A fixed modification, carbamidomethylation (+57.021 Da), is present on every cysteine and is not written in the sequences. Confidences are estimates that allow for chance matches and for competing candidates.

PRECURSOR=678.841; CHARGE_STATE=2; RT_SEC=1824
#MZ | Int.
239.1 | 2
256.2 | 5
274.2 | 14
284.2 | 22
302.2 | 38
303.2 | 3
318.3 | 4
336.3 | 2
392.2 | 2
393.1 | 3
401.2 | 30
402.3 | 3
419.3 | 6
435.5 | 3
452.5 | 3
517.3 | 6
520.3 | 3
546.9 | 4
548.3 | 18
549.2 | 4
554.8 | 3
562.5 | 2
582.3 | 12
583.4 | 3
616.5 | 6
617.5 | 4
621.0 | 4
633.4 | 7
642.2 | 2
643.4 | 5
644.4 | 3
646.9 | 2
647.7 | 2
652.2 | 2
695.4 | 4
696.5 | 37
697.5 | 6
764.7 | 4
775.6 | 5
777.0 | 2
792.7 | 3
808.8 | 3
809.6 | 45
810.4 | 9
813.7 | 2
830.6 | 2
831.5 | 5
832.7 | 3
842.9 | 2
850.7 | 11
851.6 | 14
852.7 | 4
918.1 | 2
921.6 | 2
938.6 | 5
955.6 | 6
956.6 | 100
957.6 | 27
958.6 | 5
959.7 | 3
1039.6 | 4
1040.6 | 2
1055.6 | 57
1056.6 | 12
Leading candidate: DWVFINYTYK[Label:13C(6)15N(2)] - low or DWVFLNYTYK[Label:13C(6)15N(2)] - low
Leucine and isoleucine cannot be told apart here.
Peak assignments, taking the likeliest candidate: 274.2 a2, 284.2 b2-18, 302.2 b2, 318.3 y2, 401.2 b3, 419.3 y3, 520.3 a4, 548.3 b4, 549.2 b4 M+1, 582.3 y4, 583.4 y4 M+1, 633.4 a5, 643.4 b5-18, 696.5 y5, 697.5 y5 M+1, 809.6 y6, 810.4 y6 M+1, 956.6 y7, 957.6 y7 M+1, 1039.6 b8, 1040.6 b8 M+1, 1055.6 y8, 1056.6 y8 M+1

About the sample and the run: Species of origin: Mus musculus. Conditions of this sample: material: embryonic stem cells; silac mix: empty vector IP (light) vs Tet1 FLAG IP (heavy). The peptides result from digestion with trypsin. The spectra come from LTQ Orbitrap Velos, and fragmentation was by CID. Expect fragment mass errors of up to 0.5 m/z.